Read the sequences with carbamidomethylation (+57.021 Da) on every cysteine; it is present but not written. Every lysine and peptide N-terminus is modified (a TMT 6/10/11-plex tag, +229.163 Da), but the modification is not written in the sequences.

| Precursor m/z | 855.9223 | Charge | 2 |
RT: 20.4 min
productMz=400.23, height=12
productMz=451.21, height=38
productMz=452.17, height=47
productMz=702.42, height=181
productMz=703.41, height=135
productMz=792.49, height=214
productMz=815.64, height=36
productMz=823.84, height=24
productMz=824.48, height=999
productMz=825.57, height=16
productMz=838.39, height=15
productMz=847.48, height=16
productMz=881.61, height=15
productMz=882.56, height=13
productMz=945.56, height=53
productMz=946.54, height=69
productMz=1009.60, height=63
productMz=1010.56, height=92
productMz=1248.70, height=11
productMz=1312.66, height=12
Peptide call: AVTVM[Oxidation]M[Oxidation]DPNSTQR
Reliability: 0.60
Measured neutral mass: 1709.830 Da
Peak annotations: y6 at 702.42; y8-H2O at 946.54; b7 at 1009.60; b2 at 400.23

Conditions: The analysed material came from Homo sapiens. Sample details: run type: fraction series; strain: Jurkat; material: cells; health: T-cell acute lymphoblastic leukemia cell line; time: 4 hours; tmt channels: vehicle (DMSO) x3, ALV1 1 µM, ALV2 1 µM; fraction: 17. The protein sample was treated with trypsin for digestion. Instrument: Orbitrap Fusion Lumos, CID. Low-resolution MS/MS; allow 0.5 m/z on fragment masses.